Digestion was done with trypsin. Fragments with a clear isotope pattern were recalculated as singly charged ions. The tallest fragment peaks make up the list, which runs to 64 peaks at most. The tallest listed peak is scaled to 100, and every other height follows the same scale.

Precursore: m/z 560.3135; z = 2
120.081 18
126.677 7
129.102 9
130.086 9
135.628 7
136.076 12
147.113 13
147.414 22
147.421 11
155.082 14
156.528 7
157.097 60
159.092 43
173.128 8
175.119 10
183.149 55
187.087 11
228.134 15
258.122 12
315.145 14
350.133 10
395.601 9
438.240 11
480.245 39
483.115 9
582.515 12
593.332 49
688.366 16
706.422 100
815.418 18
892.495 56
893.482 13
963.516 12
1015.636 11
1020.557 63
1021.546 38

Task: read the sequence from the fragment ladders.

Neutral mass 1118.612 Da (precursor m/z 560.3135, 2+).

y series read C-terminus first; origin at water plus a proton (19.018):
y1 147.113: +128.095 = K
y? 480.245: +333.132 = a gap, perhaps F + W, or M(+15.99) + W
y? 593.332: +113.087 = L/I
y? 706.422: +113.090 = L/I
y? 892.495: +186.073 = W
y? 963.516: +71.021 = A
y? 1020.557: +57.041 = G
What is left from the last y ion to MH+: 99.06 = V

With a proton (1.007) as the starting point, the b ladder from the N-terminus reads:
b? 157.097: +156.090 = a gap, perhaps R, or G + V
b? 228.134: +71.037 = A

These singly charged ions give only part of the sequence: VGAWLL<333.132>K. L = Leu or Ile.

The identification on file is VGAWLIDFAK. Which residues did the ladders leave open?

DFA accounts for the 333.132 gap (calc. 333.132).
Its calculated mass is 1118.612 Da, and the precursor gives 1118.612.

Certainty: 0.99
Fragment assignments: 120.08 is immonium F | 129.10 is a2 | 130.09 is y1-NH3 | 147.11 is y1 | 157.10 is b2 | 159.09 is immonium W | 228.13 is b3 | 258.12 is AW internal | 315.15 is GAW internal | 438.24 is y7-NH3++ | 480.25 is y4 | 593.33 is y5 | 706.42 is y6 | 892.50 is y7 | 963.52 is y8 | 1020.56 is y9